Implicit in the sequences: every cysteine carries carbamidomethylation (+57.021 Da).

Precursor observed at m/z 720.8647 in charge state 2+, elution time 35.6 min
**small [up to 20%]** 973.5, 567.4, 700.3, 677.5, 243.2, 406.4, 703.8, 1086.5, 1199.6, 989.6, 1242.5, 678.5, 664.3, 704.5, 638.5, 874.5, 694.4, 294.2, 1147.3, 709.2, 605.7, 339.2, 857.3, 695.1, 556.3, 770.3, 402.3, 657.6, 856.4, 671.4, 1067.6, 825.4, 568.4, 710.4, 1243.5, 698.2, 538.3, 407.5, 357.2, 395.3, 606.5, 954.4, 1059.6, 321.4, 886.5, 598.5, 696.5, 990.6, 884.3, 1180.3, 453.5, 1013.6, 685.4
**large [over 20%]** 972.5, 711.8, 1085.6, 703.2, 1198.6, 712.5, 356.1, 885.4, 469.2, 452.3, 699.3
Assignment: NQLLSCSADGTIR[Label:13C(6)]
Confidence: 0.99
Other contenders: none
Modified residues: a heavy SILAC label on R13 | Error: +1.0 ppm | Share of listed intensity explained: 68% | Protein match: Striatin-3 (Strn3, Q9ERG2) | Precursor neutral mass: 1439.715 Da | Order taken from the database: C6-S7, I12-R13
What each peak is:
ion	m/z
b2+	243.2
y2+	294.2
b3-NH3+	339.2
b3+	356.1
b3+ iso1	357.2
y3+	395.3
y4+ or b4-NH3+	452.3
b4+	469.2
b5-H2O+	538.3
b5+	556.3
y5+	567.4
y5+ iso1	568.4
y6+	638.5
y12++	664.3
b6-NH3+	699.3
p-H2O++	711.8
b8-H2O+	856.4
b8-NH3+	857.3
b8+	874.5
y8+	885.4
y8+ iso1	886.5
y9-H2O+	954.4
y9+	972.5
y9+ iso1	973.5
b9+	989.6
b9+ iso1	990.6
y10-H2O+	1067.6
y10+	1085.6
y10+ iso1	1086.5
y11+	1198.6
y11+ iso1	1199.6
b12-H2O+	1242.5

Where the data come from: The sample was obtained from Mus musculus. Experimental condition: strain: TtT/GF; material: cultured cells; silac mix: vehicle (light) and TGFβ (heavy); fraction: fraction 8. Cleaved with trypsin. Recorded on LTQ Orbitrap. Fragment masses are of low resolution, good to about 0.5 m/z.